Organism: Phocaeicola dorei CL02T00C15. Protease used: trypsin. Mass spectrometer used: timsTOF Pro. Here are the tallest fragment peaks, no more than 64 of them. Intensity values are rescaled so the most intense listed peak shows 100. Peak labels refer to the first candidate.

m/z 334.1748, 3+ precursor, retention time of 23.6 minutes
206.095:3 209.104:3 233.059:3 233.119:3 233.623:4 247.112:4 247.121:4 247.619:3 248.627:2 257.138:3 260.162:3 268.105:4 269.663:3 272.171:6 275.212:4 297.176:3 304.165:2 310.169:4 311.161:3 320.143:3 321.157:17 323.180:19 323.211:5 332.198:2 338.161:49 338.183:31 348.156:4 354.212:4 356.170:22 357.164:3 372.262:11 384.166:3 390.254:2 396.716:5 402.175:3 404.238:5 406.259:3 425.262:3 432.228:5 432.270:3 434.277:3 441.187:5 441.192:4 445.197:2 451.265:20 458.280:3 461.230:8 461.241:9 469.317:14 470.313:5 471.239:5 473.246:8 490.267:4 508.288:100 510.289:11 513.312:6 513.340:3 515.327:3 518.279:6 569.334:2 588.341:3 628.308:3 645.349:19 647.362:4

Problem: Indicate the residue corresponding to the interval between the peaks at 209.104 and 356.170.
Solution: Observed 147.066, residue mass 147.068, matched to phenylalanine (F).

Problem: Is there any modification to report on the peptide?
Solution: No modifications to list.

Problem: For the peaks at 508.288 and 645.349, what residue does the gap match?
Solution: Delta = 137.061; match: histidine (H) (residue mass 137.059).

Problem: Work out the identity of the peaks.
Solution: 508.288 = y4 | 338.161 = b3-H2O | 338.183 = y2 | 356.170 = b3 | 451.265 = y3 | 323.180 = y5^2 | 645.349 = y5 | 321.157 = y2-NH3 | 432.228 = y7^2 | 396.716 = y6^2 | 471.239 = internal HGLY | 247.121 = b4^2 | 209.104 = b2 | 628.308 = y5-NH3

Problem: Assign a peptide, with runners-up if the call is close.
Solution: {"HAFHGLYR": "99%"}

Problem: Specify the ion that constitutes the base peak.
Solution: Assignment for m/z 508.288: y4, i.e. the last 4 residues (GLYR), charge 1+.

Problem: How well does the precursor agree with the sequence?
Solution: Error -1.3 ppm vs. calculated m/z 334.1752.

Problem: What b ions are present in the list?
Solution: b2, b3 and b4.